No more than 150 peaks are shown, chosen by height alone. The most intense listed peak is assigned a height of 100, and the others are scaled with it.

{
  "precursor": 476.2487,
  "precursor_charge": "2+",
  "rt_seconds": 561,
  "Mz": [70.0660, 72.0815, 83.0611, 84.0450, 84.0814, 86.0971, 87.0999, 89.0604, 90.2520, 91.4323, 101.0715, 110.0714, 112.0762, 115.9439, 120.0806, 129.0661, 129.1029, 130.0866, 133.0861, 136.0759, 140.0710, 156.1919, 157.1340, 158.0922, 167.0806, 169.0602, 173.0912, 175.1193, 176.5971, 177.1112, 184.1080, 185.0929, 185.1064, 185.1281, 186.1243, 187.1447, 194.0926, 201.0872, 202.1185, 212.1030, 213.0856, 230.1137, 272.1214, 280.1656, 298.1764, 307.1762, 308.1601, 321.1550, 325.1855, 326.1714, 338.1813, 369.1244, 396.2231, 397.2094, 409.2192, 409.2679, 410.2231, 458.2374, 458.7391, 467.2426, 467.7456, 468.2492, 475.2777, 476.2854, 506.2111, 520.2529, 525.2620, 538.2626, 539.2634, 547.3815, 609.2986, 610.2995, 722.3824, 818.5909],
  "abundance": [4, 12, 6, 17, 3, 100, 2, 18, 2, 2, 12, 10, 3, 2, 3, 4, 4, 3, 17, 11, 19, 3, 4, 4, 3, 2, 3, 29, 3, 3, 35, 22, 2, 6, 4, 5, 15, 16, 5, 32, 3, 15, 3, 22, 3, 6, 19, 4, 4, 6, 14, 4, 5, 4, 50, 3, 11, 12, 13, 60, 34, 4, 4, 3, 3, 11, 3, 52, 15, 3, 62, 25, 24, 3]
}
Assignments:
mz,ion
175.1193,y1 +R
338.1813,y2 +Y
409.2192,y3 +A
538.2626,y4 +E
609.2986,y5 +A
722.3824,y6 +L
230.1137,b2 +QT
158.0922,y1-17
321.1550,y2-17
520.2529,y4-18
212.1030,b2-18
213.0856,b2-17
325.1855,b3-18
326.1714,b3-17
396.2231,b4-18
397.2094,b4-17
525.2620,b5-18
101.0715,a1
202.1185,a2
467.2426,precursor-18^2
157.1340,internal-LA-28
173.0912,internal-AE-28
185.1281,internal-LA
201.0872,internal-AE
272.1214,internal-AEA
84.0450,immonium E-18
86.0971,immonium L/I
136.0759,immonium Y
87.0999,immonium L/I M+1
410.2231,y3 M+1
467.7456,precursor-18^2 M+1
468.2492,precursor-18^2 M+2
539.2634,y4 M+1
610.2995,y5 M+1
Call: QTLAEAYR [very strong]
Modified residues: none
Formula: C41H66N12O14
Bond coverage: 6 of 7
From protein: DNA gyrase subunit A (gyrA, P48370)
Residues: 725-732

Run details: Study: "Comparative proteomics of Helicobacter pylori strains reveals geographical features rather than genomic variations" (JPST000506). Experimental condition: organism: Helicobacter pylori. The enzyme used for digestion was trypsin.